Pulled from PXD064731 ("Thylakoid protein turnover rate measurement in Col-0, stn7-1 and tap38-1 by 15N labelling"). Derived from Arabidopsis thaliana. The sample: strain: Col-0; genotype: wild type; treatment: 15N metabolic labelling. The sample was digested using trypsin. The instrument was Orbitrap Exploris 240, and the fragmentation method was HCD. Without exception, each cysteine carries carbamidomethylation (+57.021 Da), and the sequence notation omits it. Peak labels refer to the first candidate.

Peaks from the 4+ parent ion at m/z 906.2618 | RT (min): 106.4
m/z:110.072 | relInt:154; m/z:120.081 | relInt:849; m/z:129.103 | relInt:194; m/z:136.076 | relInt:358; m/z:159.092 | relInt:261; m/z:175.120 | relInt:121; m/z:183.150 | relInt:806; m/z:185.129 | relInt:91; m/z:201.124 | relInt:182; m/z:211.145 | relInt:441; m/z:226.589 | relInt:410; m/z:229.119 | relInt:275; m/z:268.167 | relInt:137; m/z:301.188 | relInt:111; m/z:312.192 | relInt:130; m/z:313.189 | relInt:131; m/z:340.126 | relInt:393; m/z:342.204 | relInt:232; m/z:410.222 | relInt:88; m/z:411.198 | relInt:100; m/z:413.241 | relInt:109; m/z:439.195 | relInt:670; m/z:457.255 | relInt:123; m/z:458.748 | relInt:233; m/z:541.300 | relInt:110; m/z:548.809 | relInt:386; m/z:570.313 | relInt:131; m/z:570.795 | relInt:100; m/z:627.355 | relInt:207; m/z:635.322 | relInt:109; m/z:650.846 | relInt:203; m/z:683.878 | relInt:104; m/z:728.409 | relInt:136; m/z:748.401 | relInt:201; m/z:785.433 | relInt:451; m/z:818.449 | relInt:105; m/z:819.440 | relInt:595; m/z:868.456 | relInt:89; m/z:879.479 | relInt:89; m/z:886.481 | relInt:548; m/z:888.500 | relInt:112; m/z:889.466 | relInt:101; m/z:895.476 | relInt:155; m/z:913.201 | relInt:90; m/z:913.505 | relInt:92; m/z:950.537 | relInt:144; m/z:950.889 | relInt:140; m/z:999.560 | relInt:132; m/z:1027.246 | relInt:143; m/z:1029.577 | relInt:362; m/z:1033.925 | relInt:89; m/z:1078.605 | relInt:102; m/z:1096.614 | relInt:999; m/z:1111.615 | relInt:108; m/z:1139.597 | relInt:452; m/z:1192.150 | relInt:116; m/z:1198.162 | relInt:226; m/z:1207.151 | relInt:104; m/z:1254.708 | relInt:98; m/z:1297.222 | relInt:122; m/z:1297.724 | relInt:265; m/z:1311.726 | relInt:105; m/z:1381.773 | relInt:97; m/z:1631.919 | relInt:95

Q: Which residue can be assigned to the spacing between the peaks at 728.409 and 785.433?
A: The gap amounts to 57.024; the matching residue is glycine (G) at residue mass 57.021.

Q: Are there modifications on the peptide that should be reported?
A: No modifications to list.

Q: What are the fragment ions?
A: {"imm H": 110.072, "imm F": 120.081, "y1": 175.120, "int(PL-CO)": 183.150, "int(LA)": 185.129, "int(PL)": 211.145, "int(PIG)": 268.167, "int(TIP)": 312.192, "b3": 340.126, "b8^2+": 410.222, "a4": 411.198, "b4": 439.195, "y4": 457.255, "b9^2+": 458.748, "y11^2+": 548.809, "y6": 627.355, "b6": 635.322, "y7": 728.409, "b7": 748.401, "y8": 785.433, "b8": 819.440, "y9-H2O": 868.456, "y9": 886.481, "y10": 999.560, "b10": 1029.577, "y11-H2O": 1078.605, "y11": 1096.614, "y23^2+": 1192.150, "b23-H2O^2+": 1198.162, "b23^2+": 1207.151, "b24-H2O^2+": 1254.708, "y25^2+": 1297.222, "y25^2+ isotope": 1297.724, "y14": 1381.773, "y16": 1631.919}

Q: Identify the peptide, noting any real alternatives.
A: DSHVPVLAPLPIGFAVFMVHLATIPITGTGINPAR (99%)

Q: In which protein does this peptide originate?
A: Aquaporin PIP2-2 (PIP2-2, P43287), residues 195 to 229; number of other genes with the same peptide: 8.

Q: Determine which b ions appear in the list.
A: b3, b4, b6, b7, b8, b9, b10 and b23.

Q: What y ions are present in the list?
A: y1, y4, y6, y7, y8, y9, y10, y11, y14, y16, y23 and y25.

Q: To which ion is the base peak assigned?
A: The peak at m/z 1096.614 is the ion y11, which here means the last 11 residues (PITGTGINPAR), charge 1+.